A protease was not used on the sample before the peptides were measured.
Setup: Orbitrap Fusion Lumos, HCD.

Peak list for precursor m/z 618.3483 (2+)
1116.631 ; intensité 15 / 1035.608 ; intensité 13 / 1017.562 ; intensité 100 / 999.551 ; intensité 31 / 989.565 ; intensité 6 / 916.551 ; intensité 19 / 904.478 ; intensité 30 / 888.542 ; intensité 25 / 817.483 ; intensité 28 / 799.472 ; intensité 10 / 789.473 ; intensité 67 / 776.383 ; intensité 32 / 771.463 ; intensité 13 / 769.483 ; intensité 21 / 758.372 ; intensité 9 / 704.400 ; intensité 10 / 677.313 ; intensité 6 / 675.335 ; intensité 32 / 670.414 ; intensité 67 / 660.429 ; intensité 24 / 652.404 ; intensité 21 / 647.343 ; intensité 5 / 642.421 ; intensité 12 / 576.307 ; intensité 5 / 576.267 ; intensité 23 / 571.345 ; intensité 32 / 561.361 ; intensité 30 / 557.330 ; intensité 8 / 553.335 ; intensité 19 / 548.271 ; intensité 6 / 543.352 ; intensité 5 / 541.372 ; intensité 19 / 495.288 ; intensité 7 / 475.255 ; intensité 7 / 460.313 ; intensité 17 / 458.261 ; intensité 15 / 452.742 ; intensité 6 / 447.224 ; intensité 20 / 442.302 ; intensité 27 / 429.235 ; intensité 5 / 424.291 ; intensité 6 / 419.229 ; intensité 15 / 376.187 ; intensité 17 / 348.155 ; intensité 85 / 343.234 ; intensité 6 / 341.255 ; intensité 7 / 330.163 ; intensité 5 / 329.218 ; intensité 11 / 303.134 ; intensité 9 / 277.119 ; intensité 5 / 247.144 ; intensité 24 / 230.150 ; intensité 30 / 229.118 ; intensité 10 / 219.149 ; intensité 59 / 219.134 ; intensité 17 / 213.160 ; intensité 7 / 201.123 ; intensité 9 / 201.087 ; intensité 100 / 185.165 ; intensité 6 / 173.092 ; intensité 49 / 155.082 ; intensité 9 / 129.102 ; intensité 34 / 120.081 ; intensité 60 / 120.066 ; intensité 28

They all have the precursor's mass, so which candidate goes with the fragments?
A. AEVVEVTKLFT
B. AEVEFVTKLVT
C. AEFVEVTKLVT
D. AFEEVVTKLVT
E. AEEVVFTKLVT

Candidate C.

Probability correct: 99%
Fragment annotation: 120.066 (y1), 219.134 (y2), 460.313 (y4), 561.361 (y5), 660.429 (y6), 789.473 (y7), 888.542 (y8), 1035.608 (y9), 201.087 (b2), 348.155 (b3), 447.224 (b4), 576.267 (b5), 675.335 (b6), 776.383 (b7), 904.478 (b8), 452.742 (b8²⁺), 1017.562 (b9), 1116.631 (b10), 201.123 (y2-H2O), 442.302 (y4-H2O), 543.352 (y5-H2O), 642.421 (y6-H2O), 771.463 (y7-H2O), 758.372 (b7-H2O), 999.551 (b9-H2O), 173.092 (a2), 419.229 (a4), 548.271 (a5), 647.343 (a6), 989.565 (a9), 185.165 (internal LV-CO), 213.160 (internal LV), 219.149 (internal FV-CO), 229.118 (internal VE), 230.150 (internal TK), 247.144 (internal FV), 277.119 (internal EF), 329.218 (internal VTK), 330.163 (internal EVT), 341.255 (internal KLV), 343.234 (internal TKL), 376.187 (internal EFV), 429.235 (internal VEVT), 458.261 (internal EVTK), 475.255 (internal FVEV), 120.081 (imm. F)